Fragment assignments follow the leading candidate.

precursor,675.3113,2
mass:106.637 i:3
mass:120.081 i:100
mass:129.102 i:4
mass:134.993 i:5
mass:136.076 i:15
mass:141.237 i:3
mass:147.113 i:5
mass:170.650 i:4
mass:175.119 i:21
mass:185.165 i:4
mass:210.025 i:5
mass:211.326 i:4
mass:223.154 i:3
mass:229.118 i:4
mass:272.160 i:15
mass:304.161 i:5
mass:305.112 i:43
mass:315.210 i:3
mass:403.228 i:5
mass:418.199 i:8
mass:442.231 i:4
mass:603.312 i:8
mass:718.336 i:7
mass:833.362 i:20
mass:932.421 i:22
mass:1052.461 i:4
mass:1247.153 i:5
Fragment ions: 120.081 [Imm-F] | 305.112 [b2] | 932.421 [y8] | 175.119 [y1] | 833.362 [y7] | 603.312 [y5] | 418.199 [b3] | 718.336 [y6] | 403.228 [y3] | 304.161 [y2] | 229.118 [int. EV]
Sequence: [Acetyl]-DFLVDDAEVER, very strong
Molecular formula: C58H88N14O23
Matched intensity: 74%
Cleavages seen: 8 of 10
Protein match: bMERB domain-containing protein 1 (BMERB1, Q96MC5)
Position in protein: 128-138
Neutral mass: 1348.608 Da

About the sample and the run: The sample was taken from Homo sapiens. The sample: run type: fraction series; material: post-mortem brain tissue; clinical group: dementia; fraction: ERLIC fraction 21. Proteolysis was carried out with trypsin. The method of fragmentation was HCD.